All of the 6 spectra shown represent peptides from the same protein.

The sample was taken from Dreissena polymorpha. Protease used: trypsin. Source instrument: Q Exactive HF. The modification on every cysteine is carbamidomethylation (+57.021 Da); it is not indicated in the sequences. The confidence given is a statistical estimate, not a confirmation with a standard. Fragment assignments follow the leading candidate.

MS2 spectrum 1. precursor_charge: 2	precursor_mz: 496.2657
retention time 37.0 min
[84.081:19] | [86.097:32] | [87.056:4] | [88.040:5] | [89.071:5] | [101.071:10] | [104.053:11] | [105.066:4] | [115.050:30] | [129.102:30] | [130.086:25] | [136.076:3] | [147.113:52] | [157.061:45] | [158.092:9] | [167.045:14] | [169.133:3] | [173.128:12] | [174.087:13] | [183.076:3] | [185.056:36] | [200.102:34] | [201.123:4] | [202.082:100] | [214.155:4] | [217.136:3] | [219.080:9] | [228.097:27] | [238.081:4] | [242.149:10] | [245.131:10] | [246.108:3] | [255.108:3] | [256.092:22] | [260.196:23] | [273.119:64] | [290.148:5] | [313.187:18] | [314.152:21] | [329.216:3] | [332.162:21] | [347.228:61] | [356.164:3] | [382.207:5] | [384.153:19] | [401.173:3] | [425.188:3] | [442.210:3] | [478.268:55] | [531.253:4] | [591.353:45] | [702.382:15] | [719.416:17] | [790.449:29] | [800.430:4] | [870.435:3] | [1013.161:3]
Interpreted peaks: K-NH3 immonium (84.081), L/I immonium (86.097), N immonium (87.056), Q immonium (101.071), M immonium (104.053), y1-H2O (129.102), y1-NH3 (130.086), y1 (147.113), internal SI-CO (173.128), a2 (174.087), b2-NH3 (185.056), internal AQ (200.102), internal SI (201.123), b2 (202.082), internal QI-CO (214.155), internal IM-CO (217.136), internal MS (219.080), internal QI (242.149), internal IM (245.131), b3-H2O (255.108), b3-NH3 (256.092), y2 (260.196), b3 (273.119), internal AQI (313.187), internal IMS-H2O (314.152), y3-H2O (329.216), internal IMS (332.162), y3 (347.228), b4-NH3 (384.153), b4 (401.173), y4 (478.268), y5 (591.353), y6-NH3 (702.382), y6 (719.416), y7 (790.449)
Best match: SNAQIMSIK
Conf.: 0.99

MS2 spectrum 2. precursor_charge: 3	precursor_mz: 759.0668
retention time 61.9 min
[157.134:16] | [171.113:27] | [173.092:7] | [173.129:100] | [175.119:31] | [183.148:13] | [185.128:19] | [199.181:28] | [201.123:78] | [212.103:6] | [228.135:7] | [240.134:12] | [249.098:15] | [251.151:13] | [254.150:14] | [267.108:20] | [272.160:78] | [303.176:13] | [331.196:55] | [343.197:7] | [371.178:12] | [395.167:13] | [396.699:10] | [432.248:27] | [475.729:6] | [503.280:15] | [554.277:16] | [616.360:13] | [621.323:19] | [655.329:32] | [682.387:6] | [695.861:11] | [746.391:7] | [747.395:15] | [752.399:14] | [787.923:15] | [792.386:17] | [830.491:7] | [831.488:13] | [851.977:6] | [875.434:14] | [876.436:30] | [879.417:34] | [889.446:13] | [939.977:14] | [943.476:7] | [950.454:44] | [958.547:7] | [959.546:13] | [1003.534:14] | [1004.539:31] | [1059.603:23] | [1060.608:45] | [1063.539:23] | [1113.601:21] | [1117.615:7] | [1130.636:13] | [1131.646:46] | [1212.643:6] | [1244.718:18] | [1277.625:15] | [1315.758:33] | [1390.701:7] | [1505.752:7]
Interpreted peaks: b2 (171.113), y1 (175.119), b3 (228.135), internal LGT-H2O (254.150), internal LGT (272.160), y2 (303.176), y6(2+) (396.699), y8(2+) (475.729), y4 (554.277), y5 (655.329), y12(2+) (695.861), y13(2+) (752.399), y14(2+) (787.923), y6 (792.386), y15(2+) (851.977), y7 (879.417), y8 (950.454), y9 (1063.539), b12 (1212.643), y11 (1277.625), y12 (1390.701)
Best match: GLGTDEKAIIDVLASHTNHQR
Conf.: 0.99

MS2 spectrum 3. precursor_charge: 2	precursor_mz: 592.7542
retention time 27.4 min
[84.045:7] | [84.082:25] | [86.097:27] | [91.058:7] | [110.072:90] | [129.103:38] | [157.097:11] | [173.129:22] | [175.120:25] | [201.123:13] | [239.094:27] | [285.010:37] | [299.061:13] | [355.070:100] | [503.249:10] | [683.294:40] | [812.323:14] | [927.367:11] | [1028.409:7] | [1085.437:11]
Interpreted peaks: E-H2O immonium (84.045), a2 (129.103), b2 (157.097), y1 (175.120), y5 (683.294), y7 (927.367), y8 (1028.409), y9 (1085.437)
Best match: VGTDESCFNR
Conf.: 0.99

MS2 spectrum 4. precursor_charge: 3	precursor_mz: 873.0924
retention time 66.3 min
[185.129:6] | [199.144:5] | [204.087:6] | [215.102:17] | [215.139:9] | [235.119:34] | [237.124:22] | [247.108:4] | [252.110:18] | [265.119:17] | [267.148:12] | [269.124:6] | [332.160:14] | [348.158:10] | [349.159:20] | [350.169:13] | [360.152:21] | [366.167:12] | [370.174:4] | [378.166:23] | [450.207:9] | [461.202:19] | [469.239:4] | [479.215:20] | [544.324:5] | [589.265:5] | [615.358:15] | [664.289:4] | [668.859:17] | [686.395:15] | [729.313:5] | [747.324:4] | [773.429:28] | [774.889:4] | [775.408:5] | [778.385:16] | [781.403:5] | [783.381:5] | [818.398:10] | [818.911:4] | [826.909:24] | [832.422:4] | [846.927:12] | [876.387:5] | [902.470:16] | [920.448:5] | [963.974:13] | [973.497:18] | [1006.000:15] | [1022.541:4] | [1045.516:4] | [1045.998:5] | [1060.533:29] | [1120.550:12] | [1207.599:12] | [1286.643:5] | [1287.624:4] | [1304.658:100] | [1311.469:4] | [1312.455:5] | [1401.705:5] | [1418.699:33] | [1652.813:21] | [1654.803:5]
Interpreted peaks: b2 (215.102), internal PH (235.119), internal TY-CO (237.124), internal TY-H2O (247.108), internal HN (252.110), internal TY (265.119), internal PFS (332.160), internal TYT-H2O (348.158), internal PHN (349.159), a3 (350.169), b3-H2O (360.152), internal TYT (366.167), b3 (378.166), internal TPHN (450.207), b4-H2O (461.202), b4 (479.215), y4 (544.324), b5-H2O (589.265), y5 (615.358), b6 (664.289), y6 (686.395), b7-H2O (747.324), y7 (773.429), y14(2+) (778.385), y15-NH3(2+) (818.398), y15(2+) (826.909), y8 (902.470), y9 (973.497), y19(2+) (1006.000), y10 (1060.533), y21(2+) (1120.550), y11 (1207.599), y12-H2O (1286.643), y12-NH3 (1287.624), y12 (1304.658), y13 (1418.699), y15 (1652.813)
Best match: [+42.0106]-ATYTQGTVTPHNPFSAESAAQQLR
Conf.: 0.99

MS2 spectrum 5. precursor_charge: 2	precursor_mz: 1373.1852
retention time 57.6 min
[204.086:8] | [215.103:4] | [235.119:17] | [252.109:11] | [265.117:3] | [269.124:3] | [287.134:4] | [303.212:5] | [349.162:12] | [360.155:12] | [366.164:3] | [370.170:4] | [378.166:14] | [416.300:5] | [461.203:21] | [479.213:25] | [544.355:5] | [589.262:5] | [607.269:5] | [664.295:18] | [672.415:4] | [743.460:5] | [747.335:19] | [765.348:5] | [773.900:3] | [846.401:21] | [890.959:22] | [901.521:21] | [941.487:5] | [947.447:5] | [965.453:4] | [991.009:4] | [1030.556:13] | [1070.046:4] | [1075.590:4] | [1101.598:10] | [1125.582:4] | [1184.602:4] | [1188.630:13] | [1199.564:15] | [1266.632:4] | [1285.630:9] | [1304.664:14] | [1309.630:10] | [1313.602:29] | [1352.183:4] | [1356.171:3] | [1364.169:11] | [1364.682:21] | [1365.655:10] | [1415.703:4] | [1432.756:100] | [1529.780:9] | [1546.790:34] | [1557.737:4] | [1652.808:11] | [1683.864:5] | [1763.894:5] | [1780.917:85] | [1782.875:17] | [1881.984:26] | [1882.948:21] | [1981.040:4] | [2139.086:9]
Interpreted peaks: b2 (215.103), internal PH (235.119), internal HN (252.109), internal TY (265.117), internal TQG-H2O (269.124), internal TQG (287.134), y2 (303.212), internal PHN (349.162), b3-H2O (360.155), internal TYT (366.164), b3 (378.166), y3 (416.300), b4-H2O (461.203), b4 (479.213), y4 (544.355), b5-H2O (589.262), b5 (607.269), b6 (664.295), y5 (672.415), y6 (743.460), b7-H2O (747.335), b7 (765.348), y14(2+) (773.900), b8-H2O (846.401), y16(2+) (890.959), y8 (901.521), y17(2+) (941.487), b9-H2O (947.447), b9 (965.453), y18(2+) (991.009), y9 (1030.556), y20(2+) (1070.046), y10 (1101.598), y21-NH3(2+) (1125.582), y22(2+) (1184.602), y11 (1188.630), b11 (1199.564), b12 (1313.602), p-H2O(2+) (1364.169), p-NH3(2+) (1364.682), y13-NH3 (1415.703), y13 (1432.756), y14-NH3 (1529.780), y14 (1546.790), b14 (1557.737), y15 (1683.864), y16-NH3 (1763.894), y16 (1780.917), y17 (1881.984), y18 (1981.040), y20 (2139.086)
Best match: [+42.0106]-ATYTQGTVTPHNPFSAESAAQQLRK
Conf.: 0.99

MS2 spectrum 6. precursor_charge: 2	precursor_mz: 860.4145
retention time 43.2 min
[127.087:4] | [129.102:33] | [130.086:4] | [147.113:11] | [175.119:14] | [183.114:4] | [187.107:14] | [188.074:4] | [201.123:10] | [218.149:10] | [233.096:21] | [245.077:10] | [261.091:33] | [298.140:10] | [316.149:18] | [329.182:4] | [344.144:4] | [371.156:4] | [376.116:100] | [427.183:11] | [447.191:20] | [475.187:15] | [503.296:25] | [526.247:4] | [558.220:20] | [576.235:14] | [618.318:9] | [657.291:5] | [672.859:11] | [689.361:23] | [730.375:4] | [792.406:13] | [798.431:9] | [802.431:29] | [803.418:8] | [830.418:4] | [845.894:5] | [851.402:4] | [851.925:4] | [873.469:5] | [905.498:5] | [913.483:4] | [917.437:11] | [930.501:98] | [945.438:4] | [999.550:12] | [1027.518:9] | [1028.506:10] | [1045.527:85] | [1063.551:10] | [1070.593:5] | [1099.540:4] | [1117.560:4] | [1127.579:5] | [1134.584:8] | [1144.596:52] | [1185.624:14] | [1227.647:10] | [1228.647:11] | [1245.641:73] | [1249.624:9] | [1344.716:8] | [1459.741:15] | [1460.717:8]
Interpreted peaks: y1-H2O (129.102), y1-NH3 (130.086), y1 (147.113), y2-NH3 (201.123), y2 (218.149), a2 (233.096), internal ED (245.077), b2 (261.091), internal DVT-H2O (298.140), internal DVT (316.149), y3-H2O (329.182), internal EDV (344.144), b3 (376.116), a4 (447.191), b4 (475.187), y4 (503.296), b5-H2O (558.220), b5 (576.235), y5 (618.318), b6-H2O (657.291), y13(2+) (672.859), y6 (689.361), y14(2+) (730.375), y7 (802.431), p-H2O(2+) (851.402), y8 (873.469), y9-NH3 (913.483), y9 (930.501), y10-H2O (1027.518), y10-NH3 (1028.506), y10 (1045.527), y11-NH3 (1127.579), y11 (1144.596), y12-H2O (1227.647), y12-H2O M+1 (1228.647), y12 (1245.641), y13 (1344.716), y14 (1459.741)
Best match: MEDVTVDGALADREAK
Conf.: 0.99

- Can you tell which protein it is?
  Annexin (DPMN_055249, A0A9D4HQH4).

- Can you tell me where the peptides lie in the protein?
  ATYTQGTVTPHNPFSAESAAQQLR (2-25), ATYTQGTVTPHNPFSAESAAQQLRK (2-26), GLGTDEKAIIDVLASHTNHQR (30-50), SNAQIMSIK (118-126), MEDVTVDGALADREAK (162-177), VGTDESCFNR (187-196).

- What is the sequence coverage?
  A total of 81 of 319 residues (25%).